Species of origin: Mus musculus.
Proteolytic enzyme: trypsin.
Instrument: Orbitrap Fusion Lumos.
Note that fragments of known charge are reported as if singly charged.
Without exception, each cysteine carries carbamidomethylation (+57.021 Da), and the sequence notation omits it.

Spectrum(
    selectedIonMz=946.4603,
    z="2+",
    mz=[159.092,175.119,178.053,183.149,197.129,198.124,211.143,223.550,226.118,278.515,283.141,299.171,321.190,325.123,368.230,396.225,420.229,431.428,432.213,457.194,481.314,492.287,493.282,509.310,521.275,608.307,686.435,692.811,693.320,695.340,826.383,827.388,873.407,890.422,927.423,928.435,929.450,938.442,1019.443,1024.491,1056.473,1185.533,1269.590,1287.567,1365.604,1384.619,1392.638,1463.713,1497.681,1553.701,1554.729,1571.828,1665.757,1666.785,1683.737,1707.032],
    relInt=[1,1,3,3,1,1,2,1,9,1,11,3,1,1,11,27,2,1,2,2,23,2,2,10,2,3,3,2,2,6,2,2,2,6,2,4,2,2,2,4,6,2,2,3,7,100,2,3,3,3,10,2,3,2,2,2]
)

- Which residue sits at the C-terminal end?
  K = lysine.

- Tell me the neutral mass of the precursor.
  1890.906 Da = 2 × (m/z − 1.00728).

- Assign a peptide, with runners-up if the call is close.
  #1 LPQGLPTEETMSSTCLK: 99%

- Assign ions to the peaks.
  - a2, 183.149
- b2, 211.143
- int. PQG, 283.141
- int. QGL, 299.171
- b3-H2O, 321.190
- a4, 368.230
- b4, 396.225
- y3, 420.229
- int. PTEE, 457.194
- a5, 481.314
- b5-NH3, 492.287
- b5, 509.310
- y4, 521.275
- y5, 608.307
- y6, 695.340
- y7, 826.383
- y8, 927.423
- y9, 1056.473
- y12-H2O, 1365.604
- y14, 1553.701